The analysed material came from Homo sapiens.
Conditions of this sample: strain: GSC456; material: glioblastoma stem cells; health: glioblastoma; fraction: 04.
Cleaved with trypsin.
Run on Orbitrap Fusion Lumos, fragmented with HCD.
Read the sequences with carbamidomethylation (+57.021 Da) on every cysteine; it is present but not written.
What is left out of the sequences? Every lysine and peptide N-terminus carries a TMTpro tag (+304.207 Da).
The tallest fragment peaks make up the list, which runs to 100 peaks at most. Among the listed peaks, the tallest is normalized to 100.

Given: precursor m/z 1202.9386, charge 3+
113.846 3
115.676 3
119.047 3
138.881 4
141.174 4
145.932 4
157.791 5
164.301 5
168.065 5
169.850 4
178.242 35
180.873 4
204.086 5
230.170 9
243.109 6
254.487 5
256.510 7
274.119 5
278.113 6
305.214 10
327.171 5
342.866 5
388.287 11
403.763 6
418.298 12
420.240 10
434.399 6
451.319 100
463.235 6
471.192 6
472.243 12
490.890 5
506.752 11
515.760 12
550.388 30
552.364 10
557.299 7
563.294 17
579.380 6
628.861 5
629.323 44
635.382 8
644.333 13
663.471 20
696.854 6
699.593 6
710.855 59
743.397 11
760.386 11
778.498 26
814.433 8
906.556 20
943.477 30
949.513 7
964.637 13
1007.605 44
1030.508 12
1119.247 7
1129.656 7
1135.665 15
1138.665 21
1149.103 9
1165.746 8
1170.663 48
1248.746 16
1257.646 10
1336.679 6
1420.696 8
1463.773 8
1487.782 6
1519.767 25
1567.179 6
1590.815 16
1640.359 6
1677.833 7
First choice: DHSVAESLNYVASWNM(+15.99)SM(+15.99)LQTQDLVK (confident, 99%)
Molecular formula: C144[13C]14H250N36[15N]4O51S2; Monoisotopic mass: 3605.7991 Da; Matched intensity: 63%; Cleavages seen: 20 of 25; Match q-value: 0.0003; Species: Homo sapiens
Assigned peaks: 274.12 -> internal SW; 278.11 -> internal NY; 305.21 -> tag ion; 420.24 -> b1; 451.32 -> y1; 463.24 -> b6-H2O++; 472.24 -> b6++; 506.75 -> b7-H2O++; 515.76 -> b7++; 550.39 -> y2; 557.30 -> b2; 563.29 -> b8-H2O++; 629.32 -> b9++; 644.33 -> b3; 663.47 -> y3; 710.86 -> b10++; 743.40 -> b4; 760.39 -> b11++; 778.50 -> y4; 814.43 -> b5; 906.56 -> y5; 943.48 -> b6; 1007.61 -> y6; 1030.51 -> b7; 1135.67 -> y7; 1248.75 -> y8; 1257.65 -> b9; 1420.70 -> b10; 1519.77 -> b11; 1590.82 -> b12; 1677.83 -> b13